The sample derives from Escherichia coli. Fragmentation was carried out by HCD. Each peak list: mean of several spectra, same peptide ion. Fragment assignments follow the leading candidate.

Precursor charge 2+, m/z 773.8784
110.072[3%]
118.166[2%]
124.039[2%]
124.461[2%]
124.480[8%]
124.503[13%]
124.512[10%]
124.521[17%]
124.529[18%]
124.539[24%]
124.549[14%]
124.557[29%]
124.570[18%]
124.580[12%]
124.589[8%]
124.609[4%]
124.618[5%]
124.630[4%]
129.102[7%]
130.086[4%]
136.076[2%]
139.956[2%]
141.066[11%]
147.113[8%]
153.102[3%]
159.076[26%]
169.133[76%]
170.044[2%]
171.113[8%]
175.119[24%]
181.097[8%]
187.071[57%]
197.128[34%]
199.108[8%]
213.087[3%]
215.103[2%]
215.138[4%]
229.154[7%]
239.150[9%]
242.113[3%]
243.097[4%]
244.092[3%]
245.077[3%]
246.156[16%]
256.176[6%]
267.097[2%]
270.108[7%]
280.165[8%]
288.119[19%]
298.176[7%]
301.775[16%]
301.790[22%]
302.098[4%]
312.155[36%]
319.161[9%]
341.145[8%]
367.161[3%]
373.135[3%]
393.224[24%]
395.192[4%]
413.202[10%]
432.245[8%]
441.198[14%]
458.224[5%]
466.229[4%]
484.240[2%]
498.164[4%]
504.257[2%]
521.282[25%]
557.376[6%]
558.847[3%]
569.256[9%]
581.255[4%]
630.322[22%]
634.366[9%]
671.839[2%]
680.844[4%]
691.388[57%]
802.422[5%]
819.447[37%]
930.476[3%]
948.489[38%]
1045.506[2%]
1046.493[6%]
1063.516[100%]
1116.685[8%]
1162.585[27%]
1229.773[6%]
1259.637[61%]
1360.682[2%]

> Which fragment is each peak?
175.119 (y1), 246.156 (y2), 393.224 (y3), 521.282 (y4), 634.366 (y5), 691.388 (y6), 819.447 (y7), 948.489 (y8), 1063.516 (y9), 1162.585 (y10), 1259.637 (y11), 630.322 (y11++), 1360.682 (y12), 680.844 (y12++), 187.071 (b2), 288.119 (b3), 484.240 (b5), 504.257 (y4-NH3), 802.422 (y7-NH3), 930.476 (y8-H2O), 1045.506 (y9-H2O), 1046.493 (y9-NH3), 671.839 (y12-H2O++), 270.108 (b3-H2O), 367.161 (b4-H2O), 466.229 (b5-H2O), 581.255 (b6-H2O), 159.076 (a2), 169.133 (internal PV-CO), 171.113 (internal GL), 181.097 (internal TP-H2O), 197.128 (internal PV), 199.108 (internal TP), 215.103 (internal VD), 245.077 (internal DE), 280.165 (internal TPV-H2O), 298.176 (internal TPV), 312.155 (internal PVD), 373.135 (internal DEQ), 413.202 (internal TPVD), 441.198 (internal PVDE), 569.256 (internal PVDEQ)

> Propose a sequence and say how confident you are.
GETPVDEQGLQFAR
Estimated confidence: confident, 99%

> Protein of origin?
Uncharacterized protein YahF (yahF, P77187), residues 286 to 299.

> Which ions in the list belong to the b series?
b2, b3 and b5.

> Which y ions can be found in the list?
y1, y2, y3, y4, y5, y6, y7, y8, y9, y10, y11 and y12.